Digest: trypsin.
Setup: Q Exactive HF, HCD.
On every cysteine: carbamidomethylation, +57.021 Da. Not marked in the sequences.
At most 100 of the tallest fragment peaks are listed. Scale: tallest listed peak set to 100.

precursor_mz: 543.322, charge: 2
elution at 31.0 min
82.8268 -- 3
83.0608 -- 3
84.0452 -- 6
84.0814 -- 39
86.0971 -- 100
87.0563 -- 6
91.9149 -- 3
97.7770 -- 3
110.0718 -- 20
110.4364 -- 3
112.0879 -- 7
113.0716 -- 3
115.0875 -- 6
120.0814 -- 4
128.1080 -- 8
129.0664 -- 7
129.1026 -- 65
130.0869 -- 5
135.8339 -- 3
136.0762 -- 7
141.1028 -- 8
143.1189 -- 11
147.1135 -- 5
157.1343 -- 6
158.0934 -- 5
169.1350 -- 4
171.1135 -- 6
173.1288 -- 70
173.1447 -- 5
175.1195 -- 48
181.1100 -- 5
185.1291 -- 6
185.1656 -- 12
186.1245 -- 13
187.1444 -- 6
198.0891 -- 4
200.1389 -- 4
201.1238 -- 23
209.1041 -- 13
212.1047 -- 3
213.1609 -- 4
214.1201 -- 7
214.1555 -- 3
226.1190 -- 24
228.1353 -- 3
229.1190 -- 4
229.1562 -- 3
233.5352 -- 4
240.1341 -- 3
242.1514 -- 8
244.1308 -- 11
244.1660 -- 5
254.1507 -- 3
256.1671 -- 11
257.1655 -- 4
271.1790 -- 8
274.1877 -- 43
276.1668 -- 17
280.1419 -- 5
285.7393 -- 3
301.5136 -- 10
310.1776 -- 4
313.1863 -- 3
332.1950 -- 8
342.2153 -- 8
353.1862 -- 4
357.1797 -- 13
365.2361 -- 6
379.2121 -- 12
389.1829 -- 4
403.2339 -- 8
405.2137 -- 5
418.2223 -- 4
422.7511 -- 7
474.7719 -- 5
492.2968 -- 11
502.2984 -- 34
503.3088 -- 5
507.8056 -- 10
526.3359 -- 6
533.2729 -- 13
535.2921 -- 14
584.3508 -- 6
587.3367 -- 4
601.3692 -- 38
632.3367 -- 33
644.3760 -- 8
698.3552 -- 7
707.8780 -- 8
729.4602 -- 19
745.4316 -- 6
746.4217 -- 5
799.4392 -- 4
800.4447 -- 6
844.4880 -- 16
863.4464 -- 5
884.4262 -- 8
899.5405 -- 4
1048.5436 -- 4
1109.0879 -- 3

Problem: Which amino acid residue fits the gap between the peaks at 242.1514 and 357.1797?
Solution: Taking the difference yields 115.0283, in agreement with aspartate (D), residue mass 115.0269.

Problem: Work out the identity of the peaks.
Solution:
84.0452: imm(E-H2O)
84.0814: imm(K-NH3)
86.0971: imm(L/I)
112.0879: imm(R-NH3)
129.0664: b2
158.0934: y1-NH3
175.1195: y1
214.1555: a3
242.1514: b3
257.1655: y2-NH3
274.1877: y2
357.1797: b4
365.2361: y6++
403.2339: y3
422.7511: y7++
502.2984: y4
507.8056: y9++
584.3508: b6
601.3692: y5
729.4602: y6
844.4880: y7

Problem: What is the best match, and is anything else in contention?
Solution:
- AGLDKVVEVR - 99%
Likely also present: HAAVLSSGGTIVQETR (3+), giving b2 209.1041, y2 276.1668, b3 280.1419, b4 379.2121, y3 405.2137, b5 492.2968, y4 533.2729, y5 632.3367